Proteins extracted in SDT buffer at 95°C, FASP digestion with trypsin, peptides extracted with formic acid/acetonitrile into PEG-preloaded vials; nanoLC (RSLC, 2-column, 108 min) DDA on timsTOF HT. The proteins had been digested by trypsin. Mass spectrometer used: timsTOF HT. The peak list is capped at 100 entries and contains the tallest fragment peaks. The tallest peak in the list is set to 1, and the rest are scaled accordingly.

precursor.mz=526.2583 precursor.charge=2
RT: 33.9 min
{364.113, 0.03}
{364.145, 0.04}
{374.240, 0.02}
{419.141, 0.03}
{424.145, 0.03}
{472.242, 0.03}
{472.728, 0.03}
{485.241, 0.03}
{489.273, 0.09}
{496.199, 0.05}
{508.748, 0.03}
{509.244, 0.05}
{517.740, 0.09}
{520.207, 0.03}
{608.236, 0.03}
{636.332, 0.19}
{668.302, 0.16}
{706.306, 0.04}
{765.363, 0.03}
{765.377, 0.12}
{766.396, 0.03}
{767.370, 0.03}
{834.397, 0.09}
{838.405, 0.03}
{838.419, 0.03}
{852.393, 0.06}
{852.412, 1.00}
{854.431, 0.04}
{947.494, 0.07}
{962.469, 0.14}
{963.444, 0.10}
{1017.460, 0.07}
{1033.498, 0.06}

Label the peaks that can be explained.
374.240 y3; 472.242 y4-NH3; 489.273 y4; 517.740 precursor-NH3++; 520.207 internal EFDQ; 636.332 y5; 765.377 y6; 834.397 y7-H2O; 852.412 y7; 962.469 y8-H2O; 963.444 y8-NH3

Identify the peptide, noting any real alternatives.
AQSEFDQVK (prob. 99%)

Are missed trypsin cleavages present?
None present.

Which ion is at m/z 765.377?
The peak at m/z 765.377 comes from y6, that is, the last 6 residues (EFDQVK), charge 1+.

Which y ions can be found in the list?
y3, y4, y5, y6 and y7.